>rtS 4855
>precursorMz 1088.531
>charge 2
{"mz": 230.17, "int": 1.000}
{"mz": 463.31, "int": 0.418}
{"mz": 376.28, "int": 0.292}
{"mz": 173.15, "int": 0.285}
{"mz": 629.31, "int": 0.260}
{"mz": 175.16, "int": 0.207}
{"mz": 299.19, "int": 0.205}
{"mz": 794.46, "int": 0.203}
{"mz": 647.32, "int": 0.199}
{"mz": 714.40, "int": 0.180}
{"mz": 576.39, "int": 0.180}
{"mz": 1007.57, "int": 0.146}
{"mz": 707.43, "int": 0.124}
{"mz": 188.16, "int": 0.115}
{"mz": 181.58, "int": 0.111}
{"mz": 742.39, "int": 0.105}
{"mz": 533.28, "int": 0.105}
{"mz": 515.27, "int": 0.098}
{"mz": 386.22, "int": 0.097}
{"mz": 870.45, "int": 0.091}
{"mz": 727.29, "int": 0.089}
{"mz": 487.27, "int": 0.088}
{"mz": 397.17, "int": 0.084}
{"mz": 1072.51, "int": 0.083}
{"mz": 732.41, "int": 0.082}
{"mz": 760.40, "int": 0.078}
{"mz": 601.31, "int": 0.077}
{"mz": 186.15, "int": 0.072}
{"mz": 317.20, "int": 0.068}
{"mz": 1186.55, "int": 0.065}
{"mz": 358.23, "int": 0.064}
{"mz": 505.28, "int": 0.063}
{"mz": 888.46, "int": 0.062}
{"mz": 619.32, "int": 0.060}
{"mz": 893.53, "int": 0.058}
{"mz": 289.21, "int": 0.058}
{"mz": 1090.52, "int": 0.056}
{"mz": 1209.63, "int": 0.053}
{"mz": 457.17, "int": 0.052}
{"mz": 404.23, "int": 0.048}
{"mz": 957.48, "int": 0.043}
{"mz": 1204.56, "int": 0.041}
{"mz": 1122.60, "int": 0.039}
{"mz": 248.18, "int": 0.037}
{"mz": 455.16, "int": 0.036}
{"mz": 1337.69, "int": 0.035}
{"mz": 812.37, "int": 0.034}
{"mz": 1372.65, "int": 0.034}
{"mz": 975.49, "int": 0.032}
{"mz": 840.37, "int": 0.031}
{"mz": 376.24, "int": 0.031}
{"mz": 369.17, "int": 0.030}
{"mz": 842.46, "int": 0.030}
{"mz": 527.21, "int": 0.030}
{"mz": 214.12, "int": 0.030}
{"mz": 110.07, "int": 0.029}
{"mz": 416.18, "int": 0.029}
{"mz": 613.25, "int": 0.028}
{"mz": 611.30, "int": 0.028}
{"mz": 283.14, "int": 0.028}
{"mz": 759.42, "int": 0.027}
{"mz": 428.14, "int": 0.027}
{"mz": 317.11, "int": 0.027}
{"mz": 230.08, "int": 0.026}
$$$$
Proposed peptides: {"[TMT6plex]-SSENIQS[Phospho]NNVSMISK[TMT6plex]": "low", "[TMT6plex]-S[Phospho]SENIQSNNVSMISK[TMT6plex]": "very low", "[TMT6plex]-SS[Phospho]ENIQSNNVSMISK[TMT6plex]": "very low"}
The fragments leave the site open.
Source protein: Nucleoside transporter 4 (PF3D7_0103200, Q8I2A8)
Matched peaks, assuming the first: 214.12 is int. NV, 230.17 is tag ion, 289.21 is a1, 317.20 is b1, 376.24 is a2, 376.28 is y1, 386.22 is b2-H2O, 404.23 is b2, 463.31 is y2, 505.28 is a3, 515.27 is b3-H2O, 533.28 is b3, 576.39 is y3, 619.32 is a4, 629.31 is b4-H2O, 647.32 is b4, 707.43 is y4, 732.41 is a5, 742.39 is b5-H2O, 760.40 is b5, 794.46 is y5, 870.45 is b6-H2O, 888.46 is b6, 893.53 is y6, 957.48 is b7-H3PO4, 1007.57 is y7

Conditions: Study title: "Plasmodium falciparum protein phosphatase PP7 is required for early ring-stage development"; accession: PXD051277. Sample: Plasmodium falciparum 3D7. Experimental condition: strain: 3D7 DiCre PP7-HA:loxP; material: schizonts (saponin-lysed parasite pellet); medium: RPMI 1640 with Albumax II in human erythrocytes; extract: SMOAC phosphopeptide enrichment, basic reversed-phase fractionation; tmt channels: vehicle (DMSO) vs rapamycin-induced PP7 disruption, 5 each; fraction: fraction 4. The peptides come from proteins digested with trypsin. The instrument in this experiment was Orbitrap Eclipse; ions were fragmented by HCD.